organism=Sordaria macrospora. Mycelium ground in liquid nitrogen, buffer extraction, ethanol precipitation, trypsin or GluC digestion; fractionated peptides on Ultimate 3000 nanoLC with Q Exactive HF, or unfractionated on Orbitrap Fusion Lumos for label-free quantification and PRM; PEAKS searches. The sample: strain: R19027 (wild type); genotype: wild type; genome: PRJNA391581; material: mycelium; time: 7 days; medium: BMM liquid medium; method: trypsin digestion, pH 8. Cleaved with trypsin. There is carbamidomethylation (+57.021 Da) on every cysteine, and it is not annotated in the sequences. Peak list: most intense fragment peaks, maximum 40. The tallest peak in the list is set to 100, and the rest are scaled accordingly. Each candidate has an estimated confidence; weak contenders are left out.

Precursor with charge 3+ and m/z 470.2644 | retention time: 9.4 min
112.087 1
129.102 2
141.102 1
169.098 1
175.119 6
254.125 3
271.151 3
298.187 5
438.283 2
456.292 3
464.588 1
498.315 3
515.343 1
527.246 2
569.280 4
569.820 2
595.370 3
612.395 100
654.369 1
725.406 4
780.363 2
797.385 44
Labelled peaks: 175.119: y1+, 515.343: y4+, 612.395: y5+, 569.820: y10++, 271.151: b2+, 569.280: b5+, 797.385: b7+, 498.315: y4-NH3+, 595.370: y5-NH3+, 298.187: y5-NH3++, 254.125: b2-NH3+, 780.363: b7-NH3+, 464.588: prec-NH3+++, 141.102: internal PA-CO, 169.098: internal PA, 438.283: internal PALR, 527.246: internal PNSID, 112.087: immonium R-NH3
Match: NRPNSIDPALRR
Conf.: very likely
Competing matches: nothing close
PTMs: none
Theoretical neutral mass: 1407.7695 Da
Error: +1.3 ppm
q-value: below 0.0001
Source protein: CDC48 protein (SMACR_00109, A0A8S8ZNS3)
Species: Sordaria macrospora
Order not shown by the fragments: N1-R2, P3-S5, I6-D7, A9-R11